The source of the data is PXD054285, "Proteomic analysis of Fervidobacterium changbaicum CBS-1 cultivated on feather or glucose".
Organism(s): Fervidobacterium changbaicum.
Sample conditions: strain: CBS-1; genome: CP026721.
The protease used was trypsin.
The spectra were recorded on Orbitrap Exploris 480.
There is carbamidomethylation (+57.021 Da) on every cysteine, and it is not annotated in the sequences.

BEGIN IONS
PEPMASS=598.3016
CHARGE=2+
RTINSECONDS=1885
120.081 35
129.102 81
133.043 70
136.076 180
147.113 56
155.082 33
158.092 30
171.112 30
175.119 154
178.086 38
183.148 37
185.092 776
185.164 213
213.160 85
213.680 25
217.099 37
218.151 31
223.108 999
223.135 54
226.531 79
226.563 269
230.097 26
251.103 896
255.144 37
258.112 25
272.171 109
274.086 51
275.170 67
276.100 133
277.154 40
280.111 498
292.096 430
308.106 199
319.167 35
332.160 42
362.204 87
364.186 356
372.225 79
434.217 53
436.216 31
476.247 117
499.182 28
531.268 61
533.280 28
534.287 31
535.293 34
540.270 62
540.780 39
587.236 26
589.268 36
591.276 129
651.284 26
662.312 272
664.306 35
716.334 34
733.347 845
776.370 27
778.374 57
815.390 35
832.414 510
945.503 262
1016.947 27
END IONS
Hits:
  SYLVAADNSGAK (0.99)
Elemental formula: C51H82N14O19 | Monoisotopic mass: 1194.5881 Da | Precursor error: +0.5 ppm | Bonds covered: 10 of 11 | Specificity: one end was not made by the enzyme | Stretches of unproven order: S1-Y2
Annotated peaks: y1 at 147.113, y2 at 218.151, y3 at 275.170, y4 at 362.204, y5 at 476.247, y6 at 591.276, y7 at 662.312, y8 at 733.347, y9 at 832.414, y10 at 945.503, b2 at 251.103, b3 at 364.186, b5 at 534.287, y1-H2O at 129.102, y9-NH3 at 815.390, a2 at 223.108, internal-VA at 171.112, internal-LV-CO at 185.164, internal-LV at 213.160, internal-YL at 277.154, Y immonium at 136.076